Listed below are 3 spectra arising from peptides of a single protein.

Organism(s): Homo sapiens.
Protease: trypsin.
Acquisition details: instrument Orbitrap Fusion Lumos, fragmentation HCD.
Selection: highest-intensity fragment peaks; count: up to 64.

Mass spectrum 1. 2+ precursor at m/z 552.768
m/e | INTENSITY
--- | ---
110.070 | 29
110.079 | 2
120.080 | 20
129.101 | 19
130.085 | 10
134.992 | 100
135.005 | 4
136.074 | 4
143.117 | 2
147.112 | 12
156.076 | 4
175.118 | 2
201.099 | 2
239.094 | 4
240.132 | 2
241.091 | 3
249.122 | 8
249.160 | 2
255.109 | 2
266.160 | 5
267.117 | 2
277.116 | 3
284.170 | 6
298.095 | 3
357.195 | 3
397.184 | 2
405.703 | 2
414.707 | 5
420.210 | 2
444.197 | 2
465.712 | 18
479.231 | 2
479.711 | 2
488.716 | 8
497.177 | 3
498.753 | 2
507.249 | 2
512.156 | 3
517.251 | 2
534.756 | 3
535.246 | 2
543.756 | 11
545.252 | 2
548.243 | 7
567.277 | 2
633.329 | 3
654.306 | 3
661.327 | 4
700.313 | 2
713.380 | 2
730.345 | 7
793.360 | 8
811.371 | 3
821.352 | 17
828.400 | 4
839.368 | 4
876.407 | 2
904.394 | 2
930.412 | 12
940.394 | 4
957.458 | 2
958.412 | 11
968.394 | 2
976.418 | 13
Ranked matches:
1) FEDRLC(cam)HK	99%
Peak annotations: imm(H) at 110.07 | imm(F) at 120.08 | y1-H2O at 129.10 | y1-NH3 at 130.09 | y1 at 147.11 | a2 at 249.12 | y2-H2O at 266.16 | b2 at 277.12 | y2 at 284.17 | y5++ at 357.20 | y6-H2O++ at 405.70 | y6++ at 414.71 | y3 at 444.20 | y7++ at 479.23 | b7++ at 479.71 | prec-H2O++ at 543.76 | b4 at 548.24 | int. RLC(cam)H at 567.28 | a5 at 633.33 | b5 at 661.33 | y5 at 713.38 | a6 at 793.36 | b6 at 821.35 | y6 at 828.40 | a7 at 930.41 | b7-H2O at 940.39 | y7 at 957.46 | b7 at 958.41

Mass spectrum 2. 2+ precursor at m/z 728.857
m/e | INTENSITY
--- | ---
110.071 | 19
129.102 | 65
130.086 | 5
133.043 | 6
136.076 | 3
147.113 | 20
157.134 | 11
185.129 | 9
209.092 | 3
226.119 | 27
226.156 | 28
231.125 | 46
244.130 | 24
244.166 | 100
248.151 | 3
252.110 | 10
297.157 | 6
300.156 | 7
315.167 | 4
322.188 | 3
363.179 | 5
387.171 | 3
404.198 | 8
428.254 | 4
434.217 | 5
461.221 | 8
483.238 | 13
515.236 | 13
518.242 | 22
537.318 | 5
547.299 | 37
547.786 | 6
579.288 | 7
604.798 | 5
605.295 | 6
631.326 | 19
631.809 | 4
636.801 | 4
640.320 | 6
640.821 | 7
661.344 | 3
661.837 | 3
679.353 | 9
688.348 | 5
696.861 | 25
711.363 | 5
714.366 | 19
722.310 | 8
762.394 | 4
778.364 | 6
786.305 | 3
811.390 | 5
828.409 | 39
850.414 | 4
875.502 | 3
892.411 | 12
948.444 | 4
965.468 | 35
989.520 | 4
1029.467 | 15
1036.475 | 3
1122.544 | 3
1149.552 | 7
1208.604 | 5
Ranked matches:
1) IADKHNM(ox)LGGC(cam)PK	99%
Peak annotations: imm(H) at 110.07 | y1-H2O at 129.10 | y1-NH3 at 130.09 | imm(C(cam)) at 133.04 | y1 at 147.11 | a2 at 157.13 | b2 at 185.13 | y2-H2O at 226.16 | int. DK at 244.13 | y2 at 244.17 | int. HN at 252.11 | b3 at 300.16 | int. ADK at 315.17 | y3-NH3 at 387.17 | y3 at 404.20 | b4 at 428.25 | y4 at 461.22 | y9-CH4SO++ at 483.24 | y9++ at 515.24 | y5 at 518.24 | b5-H2O at 547.30 | y10++ at 579.29 | y11-CH4SO++ at 604.80 | y11-CH4SO++ iso1 at 605.30 | y6 at 631.33 | y11++ at 636.80 | b6-H2O at 661.34 | b6 at 679.35 | prec-CH4SO++ at 696.86 | y7-CH4SO at 714.37 | b7-CH4SO at 762.39 | y7 at 778.36 | y8-CH4SO at 828.41 | y8 at 892.41 | y9-CH4SO at 965.47 | b10-CH4SO at 989.52 | y9 at 1029.47 | b11-CH4SO at 1149.55

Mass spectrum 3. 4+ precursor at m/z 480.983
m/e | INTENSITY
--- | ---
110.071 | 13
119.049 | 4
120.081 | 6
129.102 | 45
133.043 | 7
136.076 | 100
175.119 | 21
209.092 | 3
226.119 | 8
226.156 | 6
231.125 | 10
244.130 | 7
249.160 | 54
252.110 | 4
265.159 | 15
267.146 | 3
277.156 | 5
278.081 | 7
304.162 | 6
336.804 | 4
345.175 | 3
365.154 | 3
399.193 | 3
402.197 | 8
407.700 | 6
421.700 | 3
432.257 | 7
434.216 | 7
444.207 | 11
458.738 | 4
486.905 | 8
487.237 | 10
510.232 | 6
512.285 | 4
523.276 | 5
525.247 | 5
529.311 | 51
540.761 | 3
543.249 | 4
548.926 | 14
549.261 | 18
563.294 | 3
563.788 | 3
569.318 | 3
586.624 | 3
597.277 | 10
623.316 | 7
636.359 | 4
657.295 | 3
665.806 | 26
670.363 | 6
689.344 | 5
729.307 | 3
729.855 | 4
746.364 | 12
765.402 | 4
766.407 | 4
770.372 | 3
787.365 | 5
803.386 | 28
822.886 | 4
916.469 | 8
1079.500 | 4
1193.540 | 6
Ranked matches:
1) YIADKHNM(diox)LGGC(cam)PKER	90%
Peak annotations: imm(H) at 110.07 | imm(C(cam)) at 133.04 | imm(Y) at 136.08 | y1 at 175.12 | int. PK at 226.16 | int. DK at 244.13 | a2 at 249.16 | int. HN at 252.11 | y4++ at 265.16 | b2 at 277.16 | int. NM(diox) at 278.08 | y2 at 304.16 | y5++ at 345.18 | y7++ at 402.20 | y3 at 432.26 | y11+++ at 444.21 | y8++ at 458.74 | y12+++ at 486.91 | y12+++ iso1 at 487.24 | y4-NH3 at 512.29 | y13+++ at 525.25 | y4 at 529.31 | y14+++ at 548.93 | y14+++ iso1 at 549.26 | y15+++ at 586.62 | y10++ at 597.28 | y11-NH3++ at 657.30 | y11++ at 665.81 | y5 at 689.34 | y12++ at 729.86 | y6 at 746.36 | y13++ at 787.37 | y7 at 803.39 | y14++ at 822.89 | y8 at 916.47 | y9 at 1079.50 | y10 at 1193.54

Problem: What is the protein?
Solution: Glutathione S-transferase class-mu 26 kDa isozyme (P08515, Schistosoma japonicum).

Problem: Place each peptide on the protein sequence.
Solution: YIADKHNMLGGCPKER (74-89), IADKHNMLGGCPK (75-87), FEDRLCHK (133-140).

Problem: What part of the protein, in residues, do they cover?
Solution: Out of 218 residues, 24; that is 11%.